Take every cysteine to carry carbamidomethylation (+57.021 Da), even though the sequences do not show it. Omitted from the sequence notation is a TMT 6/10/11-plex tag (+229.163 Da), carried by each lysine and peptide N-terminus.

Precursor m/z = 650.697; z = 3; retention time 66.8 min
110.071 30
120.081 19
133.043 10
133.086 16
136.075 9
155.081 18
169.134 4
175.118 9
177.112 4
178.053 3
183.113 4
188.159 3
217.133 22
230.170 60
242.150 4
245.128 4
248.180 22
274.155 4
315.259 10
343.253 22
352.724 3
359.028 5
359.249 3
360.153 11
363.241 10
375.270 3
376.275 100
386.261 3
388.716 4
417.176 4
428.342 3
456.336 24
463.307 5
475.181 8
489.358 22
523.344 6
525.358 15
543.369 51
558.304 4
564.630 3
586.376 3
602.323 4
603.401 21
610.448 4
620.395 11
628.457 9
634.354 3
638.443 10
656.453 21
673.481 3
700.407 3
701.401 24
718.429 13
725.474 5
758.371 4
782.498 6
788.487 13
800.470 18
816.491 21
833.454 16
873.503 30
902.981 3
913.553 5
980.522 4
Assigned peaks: 376.28 is y1, 489.36 is y2, 603.40 is y3, 718.43 is y4, 833.45 is y5, 980.52 is y6, 343.25 is b1, 456.34 is b2, 543.37 is b3, 656.45 is b4, 873.50 is b6, 359.25 is y1-NH3, 586.38 is y3-NH3, 701.40 is y4-NH3, 525.36 is b3-H2O, 638.44 is b4-H2O, 315.26 is a1, 428.34 is a2, 628.46 is a4, 155.08 is internal GP, 217.13 is internal PF-CO, 245.13 is internal PF, 360.15 is internal PFD, 417.18 is internal GPFD, 475.18 is internal PFDD, 120.08 is imm(F), 133.04 is imm(C(cam)), 230.17 is tag ion
Peptide: LLSLCGPFDDNIK
Reliability: 99%
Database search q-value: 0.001; Residues the ladder does not order: C5-G6

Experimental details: Digestion of the proteins employed trypsin.